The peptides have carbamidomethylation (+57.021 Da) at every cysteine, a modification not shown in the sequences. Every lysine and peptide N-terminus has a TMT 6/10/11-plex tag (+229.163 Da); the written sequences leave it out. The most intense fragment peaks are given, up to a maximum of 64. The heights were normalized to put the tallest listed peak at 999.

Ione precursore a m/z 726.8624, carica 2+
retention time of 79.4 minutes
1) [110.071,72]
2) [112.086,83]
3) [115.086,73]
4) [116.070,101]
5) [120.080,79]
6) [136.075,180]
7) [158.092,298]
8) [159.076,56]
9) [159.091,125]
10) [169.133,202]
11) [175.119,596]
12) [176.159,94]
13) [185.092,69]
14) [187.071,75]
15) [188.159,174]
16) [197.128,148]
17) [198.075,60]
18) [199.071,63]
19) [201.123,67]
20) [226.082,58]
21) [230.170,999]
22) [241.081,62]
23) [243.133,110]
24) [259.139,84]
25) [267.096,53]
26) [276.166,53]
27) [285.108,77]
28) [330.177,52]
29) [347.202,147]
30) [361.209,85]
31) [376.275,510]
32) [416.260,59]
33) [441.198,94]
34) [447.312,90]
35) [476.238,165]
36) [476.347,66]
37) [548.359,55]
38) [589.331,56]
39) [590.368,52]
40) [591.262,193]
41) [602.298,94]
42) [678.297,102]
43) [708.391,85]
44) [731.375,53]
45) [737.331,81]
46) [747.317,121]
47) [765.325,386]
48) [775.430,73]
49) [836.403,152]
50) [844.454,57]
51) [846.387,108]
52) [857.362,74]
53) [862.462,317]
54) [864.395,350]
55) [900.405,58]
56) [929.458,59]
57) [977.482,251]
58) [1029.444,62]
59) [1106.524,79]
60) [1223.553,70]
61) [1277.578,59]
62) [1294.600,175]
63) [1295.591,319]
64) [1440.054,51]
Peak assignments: 112.086 -> immonium R-NH3, 158.092 -> y1-NH3+, 175.119 -> y1+, 230.170 -> cleaved tag, 259.139 -> y2-NH3+, 276.166 -> y2+, 330.177 -> y3-NH3+, 347.202 -> y3+, 361.209 -> b1+, 476.238 -> b2+, 589.331 -> y5+, 591.262 -> b3+, 678.297 -> b4+, 737.331 -> a5+, 747.317 -> b5-H2O+, 765.325 -> b5+, 775.430 -> y7+, 836.403 -> a6+, 844.454 -> y8-H2O+, 846.387 -> b6-H2O+, 862.462 -> y8+, 864.395 -> b6+, 977.482 -> b7+, 1106.524 -> b8+
Proposed peptide: MDDSSVLEATR (near certain, 99%)
Explained intensity: 54%
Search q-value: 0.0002

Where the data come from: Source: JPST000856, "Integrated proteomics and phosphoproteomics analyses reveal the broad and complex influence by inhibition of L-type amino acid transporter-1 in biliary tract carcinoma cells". The sample is from Homo sapiens. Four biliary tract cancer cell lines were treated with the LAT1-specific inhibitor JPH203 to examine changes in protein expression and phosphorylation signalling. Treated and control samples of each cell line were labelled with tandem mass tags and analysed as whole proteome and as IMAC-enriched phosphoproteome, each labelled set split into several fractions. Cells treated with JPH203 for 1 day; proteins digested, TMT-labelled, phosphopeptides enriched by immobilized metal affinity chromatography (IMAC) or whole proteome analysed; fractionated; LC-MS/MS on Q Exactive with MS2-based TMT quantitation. enzyme=trypsin. Measurements were performed with Q Exactive as the instrument.